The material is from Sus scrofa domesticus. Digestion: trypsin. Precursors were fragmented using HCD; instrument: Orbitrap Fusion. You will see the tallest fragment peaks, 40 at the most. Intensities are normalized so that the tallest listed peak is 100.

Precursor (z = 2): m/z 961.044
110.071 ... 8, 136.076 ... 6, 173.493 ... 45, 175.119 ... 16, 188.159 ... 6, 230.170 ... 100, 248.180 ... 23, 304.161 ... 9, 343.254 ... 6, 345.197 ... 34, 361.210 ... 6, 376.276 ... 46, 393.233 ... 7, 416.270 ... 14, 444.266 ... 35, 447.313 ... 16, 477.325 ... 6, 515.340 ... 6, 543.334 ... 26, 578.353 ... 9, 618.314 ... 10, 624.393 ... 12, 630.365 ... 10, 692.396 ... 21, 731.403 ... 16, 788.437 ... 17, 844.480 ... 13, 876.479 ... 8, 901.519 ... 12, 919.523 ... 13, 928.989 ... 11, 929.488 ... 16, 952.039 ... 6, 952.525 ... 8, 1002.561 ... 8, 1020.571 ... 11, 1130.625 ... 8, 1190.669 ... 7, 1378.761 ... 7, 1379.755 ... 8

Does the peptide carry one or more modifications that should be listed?
Yes. Mods: a TMT 6/10/11-plex tag on the N-terminus and a TMT 6/10/11-plex tag on K15.

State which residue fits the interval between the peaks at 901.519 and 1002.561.
The residue matching the gap of 101.042 is threonine (T), residue mass 101.048.

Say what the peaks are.
- 230.170: cleaved tag
- 345.197: b1
- 376.276: y1
- 416.270: a2
- 444.266: b2
- 447.313: y2
- 515.340: a3
- 543.334: b3
- 578.353: y3
- 630.365: b4
- 692.396: y4
- 788.437: b6
- 901.519: b7
- 919.523: y7
- 952.039: p-H2O++
- 952.525: p-NH3++
- 1002.561: b8
- 1020.571: y8
- 1130.625: b10
- 1190.669: y10
- 1378.761: y12
- 1379.755: y12 iso1

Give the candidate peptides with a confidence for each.
(+229.16)-DVVSTGLTGAVNMAK(+229.16) (99%)

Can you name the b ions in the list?
b1, b2, b3, b4, b6, b7, b8 and b10.

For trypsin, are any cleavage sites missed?
Missed sites: 0.

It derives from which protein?
Perilipin-4 (A0A8D1HU09), residues 170 to 184 (not unique: other genes encoding it, 18).